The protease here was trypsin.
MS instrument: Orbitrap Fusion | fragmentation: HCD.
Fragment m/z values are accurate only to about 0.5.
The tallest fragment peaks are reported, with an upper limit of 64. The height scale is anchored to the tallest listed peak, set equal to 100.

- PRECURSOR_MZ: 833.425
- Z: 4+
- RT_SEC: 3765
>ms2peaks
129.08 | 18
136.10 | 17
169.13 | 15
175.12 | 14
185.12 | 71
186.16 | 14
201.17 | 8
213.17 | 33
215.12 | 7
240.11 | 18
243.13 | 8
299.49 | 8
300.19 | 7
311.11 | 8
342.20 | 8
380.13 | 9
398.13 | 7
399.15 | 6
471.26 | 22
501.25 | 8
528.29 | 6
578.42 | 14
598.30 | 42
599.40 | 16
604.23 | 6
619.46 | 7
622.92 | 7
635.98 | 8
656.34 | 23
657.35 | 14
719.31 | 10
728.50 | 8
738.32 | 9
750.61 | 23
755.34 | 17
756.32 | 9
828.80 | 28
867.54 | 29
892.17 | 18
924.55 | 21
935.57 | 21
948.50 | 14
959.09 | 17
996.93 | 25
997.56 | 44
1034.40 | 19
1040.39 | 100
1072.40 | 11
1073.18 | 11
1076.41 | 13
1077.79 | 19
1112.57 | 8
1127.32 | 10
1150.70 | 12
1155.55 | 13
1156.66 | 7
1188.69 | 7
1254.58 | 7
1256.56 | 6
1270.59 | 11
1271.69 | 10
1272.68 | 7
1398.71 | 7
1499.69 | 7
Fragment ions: [(136.10, "imm. Y"), (175.12, "y1"), (185.12, "a2"), (213.17, "b2"), (300.19, "y5(2+)"), (342.20, "b3"), (471.26, "y4"), (528.29, "b5"), (578.42, "y11(2+)"), (635.98, "y12(2+)"), (656.34, "y6"), (738.32, "y7-NH3"), (750.61, "y14(2+)"), (755.34, "y7"), (756.32, "y7 iso1"), (867.54, "y16(2+)"), (892.17, "y25(3+)"), (959.09, "y27(3+)"), (997.56, "y28(3+)"), (1040.39, "y29(3+)"), (1155.55, "y11"), (1156.66, "y11 iso1"), (1256.56, "a12"), (1270.59, "y12"), (1271.69, "y12 iso1"), (1398.71, "y13"), (1499.69, "y14")]
Best hit: VLEN(deam)AEGDRTTPSIIAYTQDGETLVGQPAKR
Estimated probability: 90%
Alternative assignments: none
Mods: deamidation on N4 | Matched intensity: 54% | Bond coverage: 15 of 30 | Neutral mass: 3329.671 Da